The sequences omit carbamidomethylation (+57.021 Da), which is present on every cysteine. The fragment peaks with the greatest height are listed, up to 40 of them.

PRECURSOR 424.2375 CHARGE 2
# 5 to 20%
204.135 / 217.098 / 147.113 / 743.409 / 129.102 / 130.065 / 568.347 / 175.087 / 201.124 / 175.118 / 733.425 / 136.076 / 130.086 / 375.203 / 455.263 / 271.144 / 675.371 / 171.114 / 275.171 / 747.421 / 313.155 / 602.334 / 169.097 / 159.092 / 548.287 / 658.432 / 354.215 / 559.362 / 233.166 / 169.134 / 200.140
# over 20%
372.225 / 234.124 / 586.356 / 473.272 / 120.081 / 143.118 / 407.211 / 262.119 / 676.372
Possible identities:
1. NFLTPAGK (confidence 0.99)
Mods: none | Monoisotopic mass: 846.4600 Da | Error: +0.6 ppm | Share of listed intensity explained: 65% | Bond coverage: 7 of 7 | Measured neutral mass: 846.460 Da | Order not shown by the fragments: none
Labelled peaks:
y4	372.225
a2	234.124
y6	586.356
y5	473.272
F immonium	120.081
b2	262.119
y2	204.135
y1	147.113
y1-H2O	129.102
y6-H2O	568.347
y7	733.425
y1-NH3	130.086
b3	375.203
y5-H2O	455.263
y3	275.171
PA internal	169.097
y4-H2O	354.215

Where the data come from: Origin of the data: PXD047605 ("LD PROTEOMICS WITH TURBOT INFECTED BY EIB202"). Species of origin: Scophthalmus maximus. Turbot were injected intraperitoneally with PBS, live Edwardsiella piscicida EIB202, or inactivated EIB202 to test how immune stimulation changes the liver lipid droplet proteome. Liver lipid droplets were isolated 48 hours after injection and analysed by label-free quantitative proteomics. Sample details: material: liver lipid droplets; time: 48 hours post-injection; treatment: PBS injection (control). Proteins were digested with trypsin. Instrument: Q Exactive HF; fragmentation: HCD.